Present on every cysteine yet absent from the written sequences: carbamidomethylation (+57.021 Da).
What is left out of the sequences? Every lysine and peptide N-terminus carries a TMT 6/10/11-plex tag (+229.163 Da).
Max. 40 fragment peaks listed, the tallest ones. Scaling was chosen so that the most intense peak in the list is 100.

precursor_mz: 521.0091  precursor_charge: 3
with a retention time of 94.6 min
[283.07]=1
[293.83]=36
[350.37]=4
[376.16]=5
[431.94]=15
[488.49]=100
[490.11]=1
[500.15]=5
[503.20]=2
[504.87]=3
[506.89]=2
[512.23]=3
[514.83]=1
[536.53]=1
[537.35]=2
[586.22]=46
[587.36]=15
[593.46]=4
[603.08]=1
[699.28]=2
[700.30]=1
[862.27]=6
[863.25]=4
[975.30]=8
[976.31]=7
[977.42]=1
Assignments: 488.49 = b7++, 586.22 = y3+, 293.83 = y3++, 431.94 = y5++ or b6++, 587.36 = y3+ isotope, 975.30 = b7+, 376.16 = y1+, 593.46 = b9++, 503.20 = y7++
Peptide: ITLAAYLPLK
Match confidence: confident
Elemental formula: C70[13C]8H131N13[15N]2O17 | Calculated mass: 1560.0056 Da | Mass error: -0.1 ppm | Backbone bonds with an ion: 3 of 9 | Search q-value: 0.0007 | Taxon: Mus musculus | Observed mass: 1560.005 Da | Residues the ladder does not order: I1-L3, A4-L7, P8-L9

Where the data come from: The biological material was derived from Mus musculus. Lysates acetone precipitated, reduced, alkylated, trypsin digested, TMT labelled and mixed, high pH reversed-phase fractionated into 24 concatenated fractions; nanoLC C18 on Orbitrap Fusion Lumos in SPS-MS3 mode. The enzyme used for digestion was trypsin. Fragmentation technique: CID. Expect fragment mass errors of up to 0.5 m/z.